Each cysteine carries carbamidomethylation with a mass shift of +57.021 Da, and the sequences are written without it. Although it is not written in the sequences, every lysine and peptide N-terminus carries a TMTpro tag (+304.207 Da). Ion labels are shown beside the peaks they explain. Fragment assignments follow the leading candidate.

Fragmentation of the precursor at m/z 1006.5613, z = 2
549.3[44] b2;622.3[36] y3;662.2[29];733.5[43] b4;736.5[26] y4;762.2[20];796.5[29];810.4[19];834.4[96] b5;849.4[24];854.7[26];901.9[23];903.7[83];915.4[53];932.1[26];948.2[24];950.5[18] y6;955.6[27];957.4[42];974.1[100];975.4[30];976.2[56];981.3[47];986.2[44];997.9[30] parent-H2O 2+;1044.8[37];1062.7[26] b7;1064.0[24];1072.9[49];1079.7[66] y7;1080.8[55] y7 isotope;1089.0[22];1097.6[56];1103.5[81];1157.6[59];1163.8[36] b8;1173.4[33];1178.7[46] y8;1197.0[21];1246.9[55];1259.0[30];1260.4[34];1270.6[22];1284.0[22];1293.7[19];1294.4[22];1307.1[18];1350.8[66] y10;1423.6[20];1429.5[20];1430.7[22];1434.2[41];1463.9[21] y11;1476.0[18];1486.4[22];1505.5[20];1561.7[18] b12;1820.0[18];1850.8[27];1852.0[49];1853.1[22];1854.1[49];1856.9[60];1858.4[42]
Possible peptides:
1) DEIATVETINNGK - firm
Modified residues: only the fixed ones; Molecular formula: C74[13C]14H148N18[15N]4O30; Precursor mass error: -0.1 ppm; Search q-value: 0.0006; Protein match: 4-trimethylaminobutyraldehyde dehydrogenase (Aldh9a1, Q9JLJ2); Position in protein: 89-101; Neutral mass: 2011.108 Da; Stretches of unproven order: D1-E2, N11-G12

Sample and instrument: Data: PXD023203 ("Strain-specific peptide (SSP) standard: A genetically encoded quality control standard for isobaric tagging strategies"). The biological source of the sample is Mus musculus. Conditions of this sample: material: liver; mixed channels: liver from 8 mouse strains (129S1/SvImJ, A/J, C57BL/6J, CAST/EiJ, NOD/ShiLtJ, NZO/HlLtJ, PWK/PhJ, WSB/EiJ). The proteins were cleaved with trypsin. Spectra from Orbitrap Eclipse, fragmentation method CID. MS2 resolution: low (0.5 m/z tolerance).